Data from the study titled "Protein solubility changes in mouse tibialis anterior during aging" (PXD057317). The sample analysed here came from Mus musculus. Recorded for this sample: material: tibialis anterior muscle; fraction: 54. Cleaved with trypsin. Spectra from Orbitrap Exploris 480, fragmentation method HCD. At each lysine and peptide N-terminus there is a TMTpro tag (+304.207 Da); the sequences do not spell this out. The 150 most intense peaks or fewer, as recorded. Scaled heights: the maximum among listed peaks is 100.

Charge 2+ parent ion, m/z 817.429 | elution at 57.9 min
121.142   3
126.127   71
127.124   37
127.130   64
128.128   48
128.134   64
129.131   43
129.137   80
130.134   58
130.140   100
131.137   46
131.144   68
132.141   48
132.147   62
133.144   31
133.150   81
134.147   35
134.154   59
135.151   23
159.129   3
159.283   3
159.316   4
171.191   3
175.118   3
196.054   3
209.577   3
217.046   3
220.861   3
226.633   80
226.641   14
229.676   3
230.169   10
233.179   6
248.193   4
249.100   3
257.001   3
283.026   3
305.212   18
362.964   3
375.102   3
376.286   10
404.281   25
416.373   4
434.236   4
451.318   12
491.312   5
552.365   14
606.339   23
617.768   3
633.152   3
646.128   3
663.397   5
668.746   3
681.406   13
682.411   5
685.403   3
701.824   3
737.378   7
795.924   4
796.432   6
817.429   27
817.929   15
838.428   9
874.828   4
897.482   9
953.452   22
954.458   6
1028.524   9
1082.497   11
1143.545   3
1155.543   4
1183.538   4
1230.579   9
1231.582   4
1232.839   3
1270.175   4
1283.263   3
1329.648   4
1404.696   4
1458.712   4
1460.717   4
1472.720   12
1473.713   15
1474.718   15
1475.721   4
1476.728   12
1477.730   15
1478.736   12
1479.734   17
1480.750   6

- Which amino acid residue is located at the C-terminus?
  K = lysine.

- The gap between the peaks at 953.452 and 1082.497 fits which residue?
  Gap of 129.045 observed, consistent with residue mass 129.043 for glutamate (E).

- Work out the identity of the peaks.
  y1 451.318, y2 552.365, y3 681.406, y4 796.432, y5 897.482, y6 1028.524, y7 1143.545, y8 1230.579, b1 404.281, b2 491.312, b3 606.339, b4 737.378, b5 838.428, b6 953.452, b7 1082.497, b8 1183.538, y3-18 663.397, a1 376.286, a8 1155.543, parent^2+ 817.429, whole tag 305.212, reporter ion 126.127, reporter ion 127.124, reporter ion 127.130, reporter ion 128.128, reporter ion 128.134, reporter ion 129.131, reporter ion 129.137, reporter ion 130.134, reporter ion 130.140, reporter ion 131.137, reporter ion 131.144, reporter ion 132.141, reporter ion 132.147, reporter ion 133.144, reporter ion 133.150, reporter ion 134.147, reporter ion 134.154, reporter ion 135.151, y3 isotope 682.411, parent^2+ isotope 817.929, b6 isotope 954.458, y8 isotope 1231.582

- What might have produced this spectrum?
  1) VSDMTDETK - almost certain, 99%

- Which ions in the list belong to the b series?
  b1, b2, b3, b4, b5, b6, b7 and b8.

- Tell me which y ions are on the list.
  y1, y2, y3, y4, y5, y6, y7 and y8.

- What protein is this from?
  Cardiomyopathy-associated protein 5 (Cmya5, E9QLJ0), residues 2414 to 2422.